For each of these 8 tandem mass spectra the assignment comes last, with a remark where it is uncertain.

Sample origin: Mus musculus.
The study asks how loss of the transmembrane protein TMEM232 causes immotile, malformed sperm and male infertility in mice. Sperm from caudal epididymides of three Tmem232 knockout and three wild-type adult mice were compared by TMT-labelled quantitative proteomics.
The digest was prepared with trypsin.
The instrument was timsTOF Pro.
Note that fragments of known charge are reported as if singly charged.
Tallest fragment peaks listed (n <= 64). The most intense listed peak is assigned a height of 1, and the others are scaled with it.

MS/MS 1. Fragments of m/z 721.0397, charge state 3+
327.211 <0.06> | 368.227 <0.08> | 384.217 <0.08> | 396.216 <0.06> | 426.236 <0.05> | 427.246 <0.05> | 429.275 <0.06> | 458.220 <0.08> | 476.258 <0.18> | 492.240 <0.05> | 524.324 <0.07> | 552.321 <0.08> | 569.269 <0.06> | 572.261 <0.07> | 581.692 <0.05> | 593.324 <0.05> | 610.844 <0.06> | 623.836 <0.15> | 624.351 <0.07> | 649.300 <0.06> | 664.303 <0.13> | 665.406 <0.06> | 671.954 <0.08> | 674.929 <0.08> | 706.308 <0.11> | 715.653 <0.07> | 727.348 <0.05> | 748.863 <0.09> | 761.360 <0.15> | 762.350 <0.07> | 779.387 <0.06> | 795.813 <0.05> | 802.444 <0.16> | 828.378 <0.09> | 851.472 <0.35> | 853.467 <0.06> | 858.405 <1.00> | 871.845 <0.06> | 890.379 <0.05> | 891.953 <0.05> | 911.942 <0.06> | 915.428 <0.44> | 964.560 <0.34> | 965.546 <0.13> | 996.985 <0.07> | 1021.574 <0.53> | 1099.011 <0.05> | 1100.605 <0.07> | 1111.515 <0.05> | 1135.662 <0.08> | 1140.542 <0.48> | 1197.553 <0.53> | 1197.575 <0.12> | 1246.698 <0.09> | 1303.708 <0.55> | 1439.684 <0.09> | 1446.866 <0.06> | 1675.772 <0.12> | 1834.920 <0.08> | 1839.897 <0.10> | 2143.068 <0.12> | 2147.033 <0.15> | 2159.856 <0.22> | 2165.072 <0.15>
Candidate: RGLPGALGEIGPQGPP[+15.9949]GDPGFR
Confidence: 25%
Not ruled out: RGLPGALGEIGPQGPPGDP[+15.9949]GFR 10%; another sequence or form 65%
Fragment ions, assuming the first:
327.211 <0.06> "b3" | 368.227 <0.08> "?" | 384.217 <0.08> "?" | 396.216 <0.06> "?" | 426.236 <0.05> "b9++" | 427.246 <0.05> "?" | 429.275 <0.06> "?" | 458.220 <0.08> "y9++" | 476.258 <0.18> "y4" | 492.240 <0.05> "?" | 524.324 <0.07> "?" | 552.321 <0.08> "b6" | 569.269 <0.06> "?" | 572.261 <0.07> "?" | 581.692 <0.05> "?" | 593.324 <0.05> "?" | 610.844 <0.06> "?" | 623.836 <0.15> "?" | 624.351 <0.07> "?" | 649.300 <0.06> "?" | 664.303 <0.13> "?" | 665.406 <0.06> "b7" | 671.954 <0.08> "?" | 674.929 <0.08> "?" | 706.308 <0.11> "?" | 715.653 <0.07> "?" | 727.348 <0.05> "?" | 748.863 <0.09> "y15++" | 761.360 <0.15> "y7" | 762.350 <0.07> "?" | 779.387 <0.06> "?" | 795.813 <0.05> "?" | 802.444 <0.16> "?" | 828.378 <0.09> "?" | 851.472 <0.35> "b9" | 853.467 <0.06> "?" | 858.405 <1.00> "y8" | 871.845 <0.06> "?" | 890.379 <0.05> "?" | 891.953 <0.05> "b19++" | 911.942 <0.06> "b20-NH3++" | 915.428 <0.44> "y9" | 964.560 <0.34> "b10" | 965.546 <0.13> "?" | 996.985 <0.07> "?" | 1021.574 <0.53> "b11" | 1099.011 <0.05> "?" | 1100.605 <0.07> "b12-H2O" | 1111.515 <0.05> "?" | 1135.662 <0.08> "?" | 1140.542 <0.48> "y11" | 1197.553 <0.53> "?" | 1197.575 <0.12> "y12" | 1246.698 <0.09> "b13" | 1303.708 <0.55> "b14" | 1439.684 <0.09> "y14" | 1446.866 <0.06> "?" | 1675.772 <0.12> "?" | 1834.920 <0.08> "y19" | 1839.897 <0.10> "?" | 2143.068 <0.12> "?" | 2147.033 <0.15> "?" | 2159.856 <0.22> "?" | 2165.072 <0.15> "?"

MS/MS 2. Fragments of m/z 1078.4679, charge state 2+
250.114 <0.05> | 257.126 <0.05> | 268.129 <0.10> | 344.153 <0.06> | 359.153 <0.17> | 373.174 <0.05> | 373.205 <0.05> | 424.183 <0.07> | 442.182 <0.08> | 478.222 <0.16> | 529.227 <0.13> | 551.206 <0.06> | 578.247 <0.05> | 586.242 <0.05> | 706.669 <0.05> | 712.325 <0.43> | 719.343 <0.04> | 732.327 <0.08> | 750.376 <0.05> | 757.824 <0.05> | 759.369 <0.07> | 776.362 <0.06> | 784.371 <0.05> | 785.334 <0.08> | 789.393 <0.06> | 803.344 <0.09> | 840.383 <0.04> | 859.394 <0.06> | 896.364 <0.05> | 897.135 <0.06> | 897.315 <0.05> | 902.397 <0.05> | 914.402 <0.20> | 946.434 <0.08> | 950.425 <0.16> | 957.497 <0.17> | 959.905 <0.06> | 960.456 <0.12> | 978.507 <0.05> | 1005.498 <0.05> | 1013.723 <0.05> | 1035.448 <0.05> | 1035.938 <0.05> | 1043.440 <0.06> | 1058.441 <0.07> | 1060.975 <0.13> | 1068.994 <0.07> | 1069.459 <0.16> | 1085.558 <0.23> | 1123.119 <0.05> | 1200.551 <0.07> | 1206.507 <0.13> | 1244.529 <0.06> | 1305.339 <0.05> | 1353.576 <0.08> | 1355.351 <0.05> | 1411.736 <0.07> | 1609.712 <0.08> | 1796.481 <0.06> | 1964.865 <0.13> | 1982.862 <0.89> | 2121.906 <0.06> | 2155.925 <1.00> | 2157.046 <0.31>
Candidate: SSPSTSGQAFYEMASFSESR
Confidence: 90%
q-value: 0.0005
Fragment ions:
250.114 <0.05> "?" | 257.126 <0.05> "int(GQA)" | 268.129 <0.10> "?" | 344.153 <0.06> "int(SGQA)" | 359.153 <0.17> "b4" | 373.174 <0.05> "int(SPST)" | 373.205 <0.05> "?" | 424.183 <0.07> "?" | 442.182 <0.08> "?" | 478.222 <0.16> "y4" | 529.227 <0.13> "b6-H2O" | 551.206 <0.06> "?" | 578.247 <0.05> "?" | 586.242 <0.05> "b7-H2O" | 706.669 <0.05> "?" | 712.325 <0.43> "y6" | 719.343 <0.04> "?" | 732.327 <0.08> "b8" | 750.376 <0.05> "?" | 757.824 <0.05> "?" | 759.369 <0.07> "?" | 776.362 <0.06> "?" | 784.371 <0.05> "?" | 785.334 <0.08> "b9-H2O" | 789.393 <0.06> "?" | 803.344 <0.09> "b9" | 840.383 <0.04> "?" | 859.394 <0.06> "?" | 896.364 <0.05> "?" | 897.135 <0.06> "?" | 897.315 <0.05> "?" | 902.397 <0.05> "?" | 914.402 <0.20> "y8" | 946.434 <0.08> "?" | 950.425 <0.16> "b10" | 957.497 <0.17> "?" | 959.905 <0.06> "?" | 960.456 <0.12> "?" | 978.507 <0.05> "?" | 1005.498 <0.05> "?" | 1013.723 <0.05> "?" | 1035.448 <0.05> "?" | 1035.938 <0.05> "?" | 1043.440 <0.06> "y9" | 1058.441 <0.07> "?" | 1060.975 <0.13> "?" | 1068.994 <0.07> "?" | 1069.459 <0.16> "precursor-H2O++" | 1085.558 <0.23> "?" | 1123.119 <0.05> "?" | 1200.551 <0.07> "?" | 1206.507 <0.13> "y10" | 1244.529 <0.06> "?" | 1305.339 <0.05> "?" | 1353.576 <0.08> "y11" | 1355.351 <0.05> "?" | 1411.736 <0.07> "?" | 1609.712 <0.08> "y14" | 1796.481 <0.06> "?" | 1964.865 <0.13> "y18-NH3" | 1982.862 <0.89> "?" | 2121.906 <0.06> "?" | 2155.925 <1.00> "precursor" | 2157.046 <0.31> "?"

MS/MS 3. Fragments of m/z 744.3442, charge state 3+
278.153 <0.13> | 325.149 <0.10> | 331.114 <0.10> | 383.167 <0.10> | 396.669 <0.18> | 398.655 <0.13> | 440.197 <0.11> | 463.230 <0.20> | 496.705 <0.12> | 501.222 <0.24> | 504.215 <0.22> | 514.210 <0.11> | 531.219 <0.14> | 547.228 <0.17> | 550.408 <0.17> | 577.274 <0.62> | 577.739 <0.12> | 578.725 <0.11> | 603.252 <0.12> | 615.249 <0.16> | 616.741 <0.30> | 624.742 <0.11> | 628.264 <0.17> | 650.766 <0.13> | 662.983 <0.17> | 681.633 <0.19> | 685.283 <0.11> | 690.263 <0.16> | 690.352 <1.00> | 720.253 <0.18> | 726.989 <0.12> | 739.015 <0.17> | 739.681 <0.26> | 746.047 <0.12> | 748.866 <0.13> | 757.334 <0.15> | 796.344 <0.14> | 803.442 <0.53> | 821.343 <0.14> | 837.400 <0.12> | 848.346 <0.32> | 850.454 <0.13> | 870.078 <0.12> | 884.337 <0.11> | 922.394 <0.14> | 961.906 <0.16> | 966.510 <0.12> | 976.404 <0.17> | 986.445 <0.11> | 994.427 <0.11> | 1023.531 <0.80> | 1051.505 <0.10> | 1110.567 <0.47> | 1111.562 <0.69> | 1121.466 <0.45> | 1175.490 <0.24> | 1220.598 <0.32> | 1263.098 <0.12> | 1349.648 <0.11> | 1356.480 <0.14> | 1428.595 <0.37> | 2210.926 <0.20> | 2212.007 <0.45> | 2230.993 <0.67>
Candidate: QKEN[+0.9840]GC[+57.0215]FQQSGYLLNNAMK
Confidence: 90%
Not ruled out: Q[+0.9840]KENGC[+57.0215]FQQSGYLLNNAMK 5%
Fragment ions, assuming the first:
278.153 <0.13> "y2" | 325.149 <0.10> "?" | 331.114 <0.10> "?" | 383.167 <0.10> "?" | 396.669 <0.18> "?" | 398.655 <0.13> "?" | 440.197 <0.11> "?" | 463.230 <0.20> "y4" | 496.705 <0.12> "?" | 501.222 <0.24> "b4" | 504.215 <0.22> "?" | 514.210 <0.11> "?" | 531.219 <0.14> "?" | 547.228 <0.17> "?" | 550.408 <0.17> "?" | 577.274 <0.62> "y5" | 577.739 <0.12> "?" | 578.725 <0.11> "?" | 603.252 <0.12> "?" | 615.249 <0.16> "?" | 616.741 <0.30> "?" | 624.742 <0.11> "b11-NH3++" | 628.264 <0.17> "?" | 650.766 <0.13> "?" | 662.983 <0.17> "?" | 681.633 <0.19> "?" | 685.283 <0.11> "?" | 690.263 <0.16> "?" | 690.352 <1.00> "y6" | 720.253 <0.18> "?" | 726.989 <0.12> "?" | 739.015 <0.17> "?" | 739.681 <0.26> "?" | 746.047 <0.12> "?" | 748.866 <0.13> "y13-NH3++" | 757.334 <0.15> "?" | 796.344 <0.14> "?" | 803.442 <0.53> "y7" | 821.343 <0.14> "?" | 837.400 <0.12> "y14++" | 848.346 <0.32> "?" | 850.454 <0.13> "?" | 870.078 <0.12> "?" | 884.337 <0.11> "?" | 922.394 <0.14> "?" | 961.906 <0.16> "?" | 966.510 <0.12> "y8" | 976.404 <0.17> "?" | 986.445 <0.11> "?" | 994.427 <0.11> "?" | 1023.531 <0.80> "y9" | 1051.505 <0.10> "?" | 1110.567 <0.47> "y10" | 1111.562 <0.69> "?" | 1121.466 <0.45> "b9" | 1175.490 <0.24> "?" | 1220.598 <0.32> "y11-H2O" | 1263.098 <0.12> "?" | 1349.648 <0.11> "y12-NH3" | 1356.480 <0.14> "?" | 1428.595 <0.37> "b12" | 2210.926 <0.20> "?" | 2212.007 <0.45> "?" | 2230.993 <0.67> "?"

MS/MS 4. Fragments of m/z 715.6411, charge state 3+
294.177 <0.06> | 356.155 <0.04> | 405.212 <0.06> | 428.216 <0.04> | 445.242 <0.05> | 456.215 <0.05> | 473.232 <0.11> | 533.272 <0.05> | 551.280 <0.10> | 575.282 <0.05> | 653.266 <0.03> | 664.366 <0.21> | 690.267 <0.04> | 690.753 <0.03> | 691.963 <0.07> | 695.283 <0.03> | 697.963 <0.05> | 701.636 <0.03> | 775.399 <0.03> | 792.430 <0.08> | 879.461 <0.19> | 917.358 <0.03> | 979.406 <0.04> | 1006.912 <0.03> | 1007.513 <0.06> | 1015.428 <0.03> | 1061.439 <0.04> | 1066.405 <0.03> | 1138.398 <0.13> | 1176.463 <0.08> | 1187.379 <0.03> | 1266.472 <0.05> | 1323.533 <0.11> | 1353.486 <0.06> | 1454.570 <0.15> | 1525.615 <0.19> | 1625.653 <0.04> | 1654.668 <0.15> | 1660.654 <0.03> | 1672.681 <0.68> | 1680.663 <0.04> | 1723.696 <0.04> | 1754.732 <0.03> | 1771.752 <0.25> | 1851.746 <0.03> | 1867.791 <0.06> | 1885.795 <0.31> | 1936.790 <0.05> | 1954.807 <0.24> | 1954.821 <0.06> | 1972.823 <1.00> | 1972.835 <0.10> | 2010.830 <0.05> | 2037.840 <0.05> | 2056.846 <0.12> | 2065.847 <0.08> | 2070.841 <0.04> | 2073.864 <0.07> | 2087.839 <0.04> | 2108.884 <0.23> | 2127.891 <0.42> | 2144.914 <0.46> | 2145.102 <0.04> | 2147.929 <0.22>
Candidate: ATSNVFAM[+15.9949]FDQSQIQEFK and a calcium ion in place of two protons (+37.947 Da), position not fixed by the fragments
Confidence: 90%
Fragment ions:
294.177 <0.06> "y2" | 356.155 <0.04> "b4-H2O" | 405.212 <0.06> "y3-H2O" | 428.216 <0.04> "?" | 445.242 <0.05> "?" | 456.215 <0.05> "b5-NH3" | 473.232 <0.11> "b5" | 533.272 <0.05> "y4-H2O" | 551.280 <0.10> "y4" | 575.282 <0.05> "?" | 653.266 <0.03> "?" | 664.366 <0.21> "y5" | 690.267 <0.04> "?" | 690.753 <0.03> "?" | 691.963 <0.07> "y17+++" | 695.283 <0.03> "?" | 697.963 <0.05> "?" | 701.636 <0.03> "?" | 775.399 <0.03> "y6-NH3" | 792.430 <0.08> "y6" | 879.461 <0.19> "y7" | 917.358 <0.03> "?" | 979.406 <0.04> "?" | 1006.912 <0.03> "?" | 1007.513 <0.06> "y8" | 1015.428 <0.03> "?" | 1061.439 <0.04> "?" | 1066.405 <0.03> "?" | 1138.398 <0.13> "b10" | 1176.463 <0.08> "?" | 1187.379 <0.03> "?" | 1266.472 <0.05> "b11" | 1323.533 <0.11> "?" | 1353.486 <0.06> "b12" | 1454.570 <0.15> "y11" | 1525.615 <0.19> "y12" | 1625.653 <0.04> "?" | 1654.668 <0.15> "y13-H2O" | 1660.654 <0.03> "?" | 1672.681 <0.68> "y13" | 1680.663 <0.04> "?" | 1723.696 <0.04> "?" | 1754.732 <0.03> "y14-NH3" | 1771.752 <0.25> "y14" | 1851.746 <0.03> "b16" | 1867.791 <0.06> "y15-H2O" | 1885.795 <0.31> "y15" | 1936.790 <0.05> "?" | 1954.807 <0.24> "?" | 1954.821 <0.06> "y16-H2O" | 1972.823 <1.00> "?" | 1972.835 <0.10> "y16" | 2010.830 <0.05> "?" | 2037.840 <0.05> "?" | 2056.846 <0.12> "y17-NH3" | 2065.847 <0.08> "?" | 2070.841 <0.04> "?" | 2073.864 <0.07> "y17" | 2087.839 <0.04> "?" | 2108.884 <0.23> "?" | 2127.891 <0.42> "?" | 2144.914 <0.46> "precursor" | 2145.102 <0.04> "?" | 2147.929 <0.22> "?"

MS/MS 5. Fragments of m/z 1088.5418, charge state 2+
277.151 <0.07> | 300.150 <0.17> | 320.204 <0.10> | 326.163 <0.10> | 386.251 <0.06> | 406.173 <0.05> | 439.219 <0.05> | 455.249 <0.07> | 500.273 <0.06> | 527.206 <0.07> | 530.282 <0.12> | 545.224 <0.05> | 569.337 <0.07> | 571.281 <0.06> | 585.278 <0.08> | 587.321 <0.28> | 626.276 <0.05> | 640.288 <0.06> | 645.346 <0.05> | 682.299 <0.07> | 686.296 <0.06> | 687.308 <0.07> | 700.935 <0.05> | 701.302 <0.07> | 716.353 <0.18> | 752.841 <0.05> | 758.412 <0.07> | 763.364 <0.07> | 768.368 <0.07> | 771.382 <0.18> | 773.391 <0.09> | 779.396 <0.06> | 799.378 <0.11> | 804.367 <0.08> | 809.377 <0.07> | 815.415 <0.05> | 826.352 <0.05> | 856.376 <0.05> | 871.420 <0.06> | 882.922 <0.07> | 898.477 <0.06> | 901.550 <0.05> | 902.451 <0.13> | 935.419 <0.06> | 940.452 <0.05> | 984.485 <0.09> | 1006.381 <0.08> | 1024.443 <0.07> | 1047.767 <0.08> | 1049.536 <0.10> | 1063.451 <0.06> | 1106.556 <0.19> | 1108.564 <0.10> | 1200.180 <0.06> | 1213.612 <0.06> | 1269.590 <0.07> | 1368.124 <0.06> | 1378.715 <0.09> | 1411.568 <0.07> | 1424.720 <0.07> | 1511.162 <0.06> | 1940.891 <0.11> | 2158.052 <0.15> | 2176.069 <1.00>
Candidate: VEAIGDDVGTLGFSVEGPSQAK
Confidence: 90%
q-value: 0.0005
Fragment ions:
277.151 <0.07> "?" | 300.150 <0.17> "b3" | 320.204 <0.10> "?" | 326.163 <0.10> "?" | 386.251 <0.06> "?" | 406.173 <0.05> "?" | 439.219 <0.05> "?" | 455.249 <0.07> "?" | 500.273 <0.06> "?" | 527.206 <0.07> "?" | 530.282 <0.12> "y5" | 545.224 <0.05> "?" | 569.337 <0.07> "?" | 571.281 <0.06> "?" | 585.278 <0.08> "b6" | 587.321 <0.28> "y6" | 626.276 <0.05> "?" | 640.288 <0.06> "?" | 645.346 <0.05> "?" | 682.299 <0.07> "b7-H2O" | 686.296 <0.06> "?" | 687.308 <0.07> "?" | 700.935 <0.05> "?" | 701.302 <0.07> "?" | 716.353 <0.18> "y7" | 752.841 <0.05> "?" | 758.412 <0.07> "?" | 763.364 <0.07> "?" | 768.368 <0.07> "?" | 771.382 <0.18> "a8" | 773.391 <0.09> "?" | 779.396 <0.06> "?" | 799.378 <0.11> "b8" | 804.367 <0.08> "?" | 809.377 <0.07> "?" | 815.415 <0.05> "y8" | 826.352 <0.05> "?" | 856.376 <0.05> "?" | 871.420 <0.06> "?" | 882.922 <0.07> "?" | 898.477 <0.06> "?" | 901.550 <0.05> "?" | 902.451 <0.13> "y9" | 935.419 <0.06> "?" | 940.452 <0.05> "?" | 984.485 <0.09> "?" | 1006.381 <0.08> "?" | 1024.443 <0.07> "?" | 1047.767 <0.08> "?" | 1049.536 <0.10> "y10" | 1063.451 <0.06> "?" | 1106.556 <0.19> "y11" | 1108.564 <0.10> "?" | 1200.180 <0.06> "?" | 1213.612 <0.06> "?" | 1269.590 <0.07> "?" | 1368.124 <0.06> "?" | 1378.715 <0.09> "?" | 1411.568 <0.07> "?" | 1424.720 <0.07> "?" | 1511.162 <0.06> "?" | 1940.891 <0.11> "b20-H2O" | 2158.052 <0.15> "?" | 2176.069 <1.00> "precursor"

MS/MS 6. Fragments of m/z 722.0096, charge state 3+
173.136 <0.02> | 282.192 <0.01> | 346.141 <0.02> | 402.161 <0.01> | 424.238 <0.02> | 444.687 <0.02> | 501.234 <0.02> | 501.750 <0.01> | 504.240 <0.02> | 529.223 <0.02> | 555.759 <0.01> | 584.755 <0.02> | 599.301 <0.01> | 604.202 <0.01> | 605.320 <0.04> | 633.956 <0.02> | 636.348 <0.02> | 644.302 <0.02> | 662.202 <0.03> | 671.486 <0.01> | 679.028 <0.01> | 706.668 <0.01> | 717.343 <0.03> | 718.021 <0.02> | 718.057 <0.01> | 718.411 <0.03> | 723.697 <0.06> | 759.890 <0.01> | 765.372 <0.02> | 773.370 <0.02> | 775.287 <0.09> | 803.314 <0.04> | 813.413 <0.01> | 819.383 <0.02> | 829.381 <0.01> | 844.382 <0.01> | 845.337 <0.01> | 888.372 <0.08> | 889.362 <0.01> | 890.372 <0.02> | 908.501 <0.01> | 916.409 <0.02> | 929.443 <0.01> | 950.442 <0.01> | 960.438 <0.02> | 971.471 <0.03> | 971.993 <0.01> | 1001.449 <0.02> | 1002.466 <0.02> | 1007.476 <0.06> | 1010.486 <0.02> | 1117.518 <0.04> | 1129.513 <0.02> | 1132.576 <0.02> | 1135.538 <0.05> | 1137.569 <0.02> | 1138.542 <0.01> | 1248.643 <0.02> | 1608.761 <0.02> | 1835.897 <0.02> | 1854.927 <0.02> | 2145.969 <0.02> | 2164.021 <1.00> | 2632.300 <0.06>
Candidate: M[+15.9949]RD[-18.0106]C[+57.0215]ELLLQEC[+57.0215]IQQTTK
Confidence: 20%
Not ruled out: M[+15.9949]RDC[+57.0215]E[-18.0106]LLLQEC[+57.0215]IQQTTK 20%; another sequence or form 60%
Fragment ions, assuming the first:
173.136 <0.02> "?" | 282.192 <0.01> "?" | 346.141 <0.02> "?" | 402.161 <0.01> "b6++" | 424.238 <0.02> "?" | 444.687 <0.02> "?" | 501.234 <0.02> "?" | 501.750 <0.01> "?" | 504.240 <0.02> "y8++" | 529.223 <0.02> "?" | 555.759 <0.01> "?" | 584.755 <0.02> "?" | 599.301 <0.01> "?" | 604.202 <0.01> "?" | 605.320 <0.04> "y5" | 633.956 <0.02> "?" | 636.348 <0.02> "?" | 644.302 <0.02> "?" | 662.202 <0.03> "?" | 671.486 <0.01> "?" | 679.028 <0.01> "?" | 706.668 <0.01> "?" | 717.343 <0.03> "?" | 718.021 <0.02> "?" | 718.057 <0.01> "?" | 718.411 <0.03> "y6" | 723.697 <0.06> "?" | 759.890 <0.01> "?" | 765.372 <0.02> "?" | 773.370 <0.02> "?" | 775.287 <0.09> "?" | 803.314 <0.04> "b6" | 813.413 <0.01> "?" | 819.383 <0.02> "?" | 829.381 <0.01> "?" | 844.382 <0.01> "b13++" | 845.337 <0.01> "?" | 888.372 <0.08> "?" | 889.362 <0.01> "?" | 890.372 <0.02> "?" | 908.501 <0.01> "?" | 916.409 <0.02> "b7" | 929.443 <0.01> "?" | 950.442 <0.01> "b15-NH3++" | 960.438 <0.02> "?" | 971.471 <0.03> "?" | 971.993 <0.01> "?" | 1001.449 <0.02> "?" | 1002.466 <0.02> "?" | 1007.476 <0.06> "y8" | 1010.486 <0.02> "?" | 1117.518 <0.04> "y9-H2O" | 1129.513 <0.02> "?" | 1132.576 <0.02> "?" | 1135.538 <0.05> "y9" | 1137.569 <0.02> "?" | 1138.542 <0.01> "?" | 1248.643 <0.02> "y10" | 1608.761 <0.02> "?" | 1835.897 <0.02> "?" | 1854.927 <0.02> "?" | 2145.969 <0.02> "?" | 2164.021 <1.00> "precursor" | 2632.300 <0.06> "?"

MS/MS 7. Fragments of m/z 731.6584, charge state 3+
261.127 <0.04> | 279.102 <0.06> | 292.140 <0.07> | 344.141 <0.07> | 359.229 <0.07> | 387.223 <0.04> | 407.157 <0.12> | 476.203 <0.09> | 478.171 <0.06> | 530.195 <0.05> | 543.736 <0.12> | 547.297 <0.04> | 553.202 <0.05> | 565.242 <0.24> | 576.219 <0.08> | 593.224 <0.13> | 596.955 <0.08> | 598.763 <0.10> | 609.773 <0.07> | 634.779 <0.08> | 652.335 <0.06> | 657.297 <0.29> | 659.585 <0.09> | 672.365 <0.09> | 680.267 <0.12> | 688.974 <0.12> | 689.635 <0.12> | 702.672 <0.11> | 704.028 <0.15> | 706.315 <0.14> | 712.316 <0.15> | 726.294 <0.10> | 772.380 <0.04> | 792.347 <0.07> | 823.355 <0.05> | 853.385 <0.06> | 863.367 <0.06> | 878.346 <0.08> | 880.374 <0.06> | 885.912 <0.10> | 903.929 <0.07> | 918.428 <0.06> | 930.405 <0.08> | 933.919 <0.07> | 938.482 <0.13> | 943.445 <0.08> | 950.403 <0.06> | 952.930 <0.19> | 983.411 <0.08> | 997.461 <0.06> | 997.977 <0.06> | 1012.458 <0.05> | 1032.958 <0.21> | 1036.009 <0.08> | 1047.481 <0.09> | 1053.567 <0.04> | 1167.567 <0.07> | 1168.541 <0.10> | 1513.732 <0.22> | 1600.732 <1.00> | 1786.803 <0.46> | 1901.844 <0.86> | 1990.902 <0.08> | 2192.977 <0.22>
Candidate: GAYDWSSIVQHAC[+57.0215]ELEGDR
Confidence: 85%
Not ruled out: another sequence or form 15%
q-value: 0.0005
Fragment ions:
261.127 <0.04> "?" | 279.102 <0.06> "?" | 292.140 <0.07> "?" | 344.141 <0.07> "?" | 359.229 <0.07> "?" | 387.223 <0.04> "int(SSIV)" | 407.157 <0.12> "b4" | 476.203 <0.09> "y4" | 478.171 <0.06> "?" | 530.195 <0.05> "?" | 543.736 <0.12> "y9++" | 547.297 <0.04> "?" | 553.202 <0.05> "?" | 565.242 <0.24> "a5" | 576.219 <0.08> "?" | 593.224 <0.13> "b5" | 596.955 <0.08> "?" | 598.763 <0.10> "y10-H2O++" | 609.773 <0.07> "?" | 634.779 <0.08> "?" | 652.335 <0.06> "?" | 657.297 <0.29> "y11++" | 659.585 <0.09> "?" | 672.365 <0.09> "?" | 680.267 <0.12> "b6" | 688.974 <0.12> "y17+++" | 689.635 <0.12> "?" | 702.672 <0.11> "?" | 704.028 <0.15> "?" | 706.315 <0.14> "?" | 712.316 <0.15> "?" | 726.294 <0.10> "?" | 772.380 <0.04> "?" | 792.347 <0.07> "y14-NH3++" | 823.355 <0.05> "?" | 853.385 <0.06> "?" | 863.367 <0.06> "?" | 878.346 <0.08> "?" | 880.374 <0.06> "b8" | 885.912 <0.10> "?" | 903.929 <0.07> "?" | 918.428 <0.06> "?" | 930.405 <0.08> "?" | 933.919 <0.07> "?" | 938.482 <0.13> "?" | 943.445 <0.08> "?" | 950.403 <0.06> "?" | 952.930 <0.19> "?" | 983.411 <0.08> "?" | 997.461 <0.06> "?" | 997.977 <0.06> "?" | 1012.458 <0.05> "?" | 1032.958 <0.21> "y17++" | 1036.009 <0.08> "?" | 1047.481 <0.09> "?" | 1053.567 <0.04> "?" | 1167.567 <0.07> "?" | 1168.541 <0.10> "?" | 1513.732 <0.22> "?" | 1600.732 <1.00> "y14" | 1786.803 <0.46> "y15" | 1901.844 <0.86> "y16" | 1990.902 <0.08> "?" | 2192.977 <0.22> "?"

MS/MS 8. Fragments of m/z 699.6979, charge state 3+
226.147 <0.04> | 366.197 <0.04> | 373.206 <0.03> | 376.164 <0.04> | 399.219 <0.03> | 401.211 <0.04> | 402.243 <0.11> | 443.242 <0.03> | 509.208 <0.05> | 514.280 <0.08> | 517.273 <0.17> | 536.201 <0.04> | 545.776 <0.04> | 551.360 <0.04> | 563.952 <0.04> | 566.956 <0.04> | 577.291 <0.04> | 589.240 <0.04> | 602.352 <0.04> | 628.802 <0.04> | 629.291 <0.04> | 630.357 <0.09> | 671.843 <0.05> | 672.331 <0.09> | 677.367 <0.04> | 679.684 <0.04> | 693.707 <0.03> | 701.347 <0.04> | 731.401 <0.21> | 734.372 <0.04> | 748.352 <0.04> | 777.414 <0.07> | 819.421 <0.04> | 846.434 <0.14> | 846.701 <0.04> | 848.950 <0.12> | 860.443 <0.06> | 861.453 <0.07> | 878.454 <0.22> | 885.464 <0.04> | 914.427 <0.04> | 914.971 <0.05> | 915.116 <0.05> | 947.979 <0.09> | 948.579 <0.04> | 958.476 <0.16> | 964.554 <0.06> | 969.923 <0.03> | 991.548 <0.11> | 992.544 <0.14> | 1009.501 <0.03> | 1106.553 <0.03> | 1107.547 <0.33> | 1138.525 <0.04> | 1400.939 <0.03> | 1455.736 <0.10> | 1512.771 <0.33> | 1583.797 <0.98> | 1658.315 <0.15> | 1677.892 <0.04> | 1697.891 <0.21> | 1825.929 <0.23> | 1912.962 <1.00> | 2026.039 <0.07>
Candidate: none found